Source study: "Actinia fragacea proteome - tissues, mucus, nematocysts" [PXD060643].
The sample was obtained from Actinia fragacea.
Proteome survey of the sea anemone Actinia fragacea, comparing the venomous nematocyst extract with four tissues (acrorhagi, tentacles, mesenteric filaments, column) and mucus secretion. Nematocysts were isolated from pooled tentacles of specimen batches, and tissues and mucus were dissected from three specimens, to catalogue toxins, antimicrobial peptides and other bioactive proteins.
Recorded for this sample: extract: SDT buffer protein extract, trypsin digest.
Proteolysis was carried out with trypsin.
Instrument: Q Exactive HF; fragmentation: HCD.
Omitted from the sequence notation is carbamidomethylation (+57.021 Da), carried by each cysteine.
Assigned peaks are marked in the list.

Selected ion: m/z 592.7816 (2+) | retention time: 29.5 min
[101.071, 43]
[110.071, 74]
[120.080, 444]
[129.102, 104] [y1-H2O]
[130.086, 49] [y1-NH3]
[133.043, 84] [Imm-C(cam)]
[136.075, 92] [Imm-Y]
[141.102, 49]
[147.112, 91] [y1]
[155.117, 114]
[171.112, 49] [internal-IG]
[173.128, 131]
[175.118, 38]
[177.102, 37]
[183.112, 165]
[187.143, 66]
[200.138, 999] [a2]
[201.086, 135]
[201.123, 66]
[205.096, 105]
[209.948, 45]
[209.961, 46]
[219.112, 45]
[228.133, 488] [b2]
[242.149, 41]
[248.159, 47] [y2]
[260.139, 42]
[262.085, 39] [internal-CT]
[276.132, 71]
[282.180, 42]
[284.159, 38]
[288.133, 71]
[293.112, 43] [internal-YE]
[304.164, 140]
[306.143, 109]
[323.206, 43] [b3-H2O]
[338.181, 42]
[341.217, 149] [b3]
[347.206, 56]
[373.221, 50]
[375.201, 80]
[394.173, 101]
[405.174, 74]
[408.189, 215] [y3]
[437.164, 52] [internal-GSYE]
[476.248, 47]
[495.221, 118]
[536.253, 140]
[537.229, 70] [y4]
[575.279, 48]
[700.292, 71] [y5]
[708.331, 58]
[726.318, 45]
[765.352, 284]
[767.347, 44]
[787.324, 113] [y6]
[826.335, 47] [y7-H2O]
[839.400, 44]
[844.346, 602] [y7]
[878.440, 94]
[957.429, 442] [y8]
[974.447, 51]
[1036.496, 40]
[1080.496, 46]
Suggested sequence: NLIGSYECTK (very strong, 99%)
PTMs: only the fixed ones
Precursor mass error: -4.8 ppm
Share of listed intensity explained: 52%
Cleavages seen: 8 of 9
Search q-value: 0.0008
Measured neutral mass: 1183.549 Da
Order taken from the database: N1-L2